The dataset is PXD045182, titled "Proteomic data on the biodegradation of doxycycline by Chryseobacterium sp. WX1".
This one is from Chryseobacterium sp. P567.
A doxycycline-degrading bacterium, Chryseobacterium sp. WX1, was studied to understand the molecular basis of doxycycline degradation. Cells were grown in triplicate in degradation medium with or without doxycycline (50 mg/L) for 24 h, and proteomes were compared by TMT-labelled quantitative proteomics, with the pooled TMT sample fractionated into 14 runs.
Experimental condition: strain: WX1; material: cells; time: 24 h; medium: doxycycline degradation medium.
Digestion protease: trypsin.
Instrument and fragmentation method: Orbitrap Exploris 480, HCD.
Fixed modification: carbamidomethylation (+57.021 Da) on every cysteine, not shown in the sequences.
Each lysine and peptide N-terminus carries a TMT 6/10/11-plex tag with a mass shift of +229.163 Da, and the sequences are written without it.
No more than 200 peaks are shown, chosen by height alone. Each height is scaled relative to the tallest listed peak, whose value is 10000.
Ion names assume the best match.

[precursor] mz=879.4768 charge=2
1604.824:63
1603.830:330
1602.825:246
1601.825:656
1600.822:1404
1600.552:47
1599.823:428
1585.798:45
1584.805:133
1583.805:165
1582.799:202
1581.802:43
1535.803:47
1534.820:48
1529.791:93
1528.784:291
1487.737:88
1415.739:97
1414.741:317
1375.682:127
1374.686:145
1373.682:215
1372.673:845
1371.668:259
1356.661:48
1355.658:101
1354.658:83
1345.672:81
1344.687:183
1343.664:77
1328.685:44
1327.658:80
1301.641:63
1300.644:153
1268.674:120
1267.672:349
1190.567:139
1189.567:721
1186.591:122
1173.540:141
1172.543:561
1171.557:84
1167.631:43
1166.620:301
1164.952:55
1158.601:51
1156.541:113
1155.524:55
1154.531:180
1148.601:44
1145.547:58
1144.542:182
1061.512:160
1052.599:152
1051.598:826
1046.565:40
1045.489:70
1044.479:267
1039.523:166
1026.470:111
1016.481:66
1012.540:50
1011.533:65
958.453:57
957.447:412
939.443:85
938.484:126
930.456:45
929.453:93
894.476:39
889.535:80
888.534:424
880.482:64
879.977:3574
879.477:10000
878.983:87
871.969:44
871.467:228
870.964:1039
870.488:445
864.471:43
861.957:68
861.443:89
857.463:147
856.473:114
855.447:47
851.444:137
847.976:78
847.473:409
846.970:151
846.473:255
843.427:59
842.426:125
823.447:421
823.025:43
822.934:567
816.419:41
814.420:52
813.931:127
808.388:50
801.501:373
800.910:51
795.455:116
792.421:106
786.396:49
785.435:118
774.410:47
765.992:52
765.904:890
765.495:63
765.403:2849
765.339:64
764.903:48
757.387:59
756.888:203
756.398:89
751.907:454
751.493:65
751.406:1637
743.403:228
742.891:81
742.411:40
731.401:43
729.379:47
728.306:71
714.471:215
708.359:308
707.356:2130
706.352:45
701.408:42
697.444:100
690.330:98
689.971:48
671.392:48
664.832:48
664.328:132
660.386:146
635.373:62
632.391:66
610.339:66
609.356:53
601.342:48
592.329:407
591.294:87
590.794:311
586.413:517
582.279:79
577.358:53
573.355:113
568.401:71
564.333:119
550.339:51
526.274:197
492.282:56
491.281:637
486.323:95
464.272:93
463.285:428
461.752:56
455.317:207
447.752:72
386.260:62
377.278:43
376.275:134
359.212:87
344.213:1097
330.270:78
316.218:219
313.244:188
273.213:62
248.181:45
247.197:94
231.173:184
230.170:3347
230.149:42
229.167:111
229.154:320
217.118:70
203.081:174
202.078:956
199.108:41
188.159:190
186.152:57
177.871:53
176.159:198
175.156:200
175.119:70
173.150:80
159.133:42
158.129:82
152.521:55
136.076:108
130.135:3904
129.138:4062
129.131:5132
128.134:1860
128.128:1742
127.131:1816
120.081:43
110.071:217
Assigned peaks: 120.08 -> immonium F, 127.13 -> reporter, 128.13 -> reporter, 128.13 -> reporter, 129.13 -> reporter, 129.14 -> reporter, 130.14 -> reporter, 136.08 -> immonium Y, 229.15 -> y2, 230.17 -> cleaved tag, 231.17 -> cleaved tag isotope, 316.22 -> a1, 344.21 -> b1, 455.32 -> internal KP, 463.29 -> a2, 486.32 -> internal QK, 491.28 -> b2, 492.28 -> b2 isotope, 564.33 -> a3, 568.40 -> y3-H2O, 573.36 -> internal SQK, 586.41 -> y3, 592.33 -> b3, 660.39 -> internal SSQK, 690.33 -> b4-NH3, 697.44 -> y4-NH3, 707.36 -> b4, 708.36 -> b4 isotope, 714.47 -> y4, 756.40 -> b9-H2O++, 756.89 -> b9-NH3++, 757.39 -> b9-NH3++ isotope, 765.40 -> b9++, 765.90 -> b9++ isotope, 801.50 -> y5, 813.93 -> b10++, 870.96 -> precursor-NH3++, 871.47 -> precursor-NH3++ isotope, 871.97 -> precursor-NH3++ 2nd isotope, 879.48 -> precursor++, 879.98 -> precursor++ isotope, 880.48 -> precursor++ 2nd isotope, 888.53 -> y6, 889.54 -> y6 isotope, 929.45 -> a6, 930.46 -> a6 isotope, 939.44 -> b6-H2O, 957.45 -> b6, 958.45 -> b6 isotope, 1016.48 -> a7, 1026.47 -> b7-H2O, 1044.48 -> b7, 1045.49 -> b7 isotope, 1051.60 -> y7, 1052.60 -> y7 isotope, 1144.54 -> a8, 1145.55 -> a8 isotope, 1154.53 -> b8-H2O, 1166.62 -> y8, 1167.63 -> y8 isotope, 1172.54 -> b8, 1173.54 -> b8 isotope, 1267.67 -> y9, 1268.67 -> y9 isotope, 1414.74 -> y10, 1415.74 -> y10 isotope
First choice: NFTDYSSQKPL (prob. 0.99)
PTMs: only the fixed ones | Calculated monoisotopic mass: 1756.9401 Da | Bonds covered: 10 of 10 | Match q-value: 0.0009 | Protein: Riboflavin biosynthesis protein (EU348_11325, A0A411DMY9) | Residues: 6-16 | Peptide ends: one end was not made by the enzyme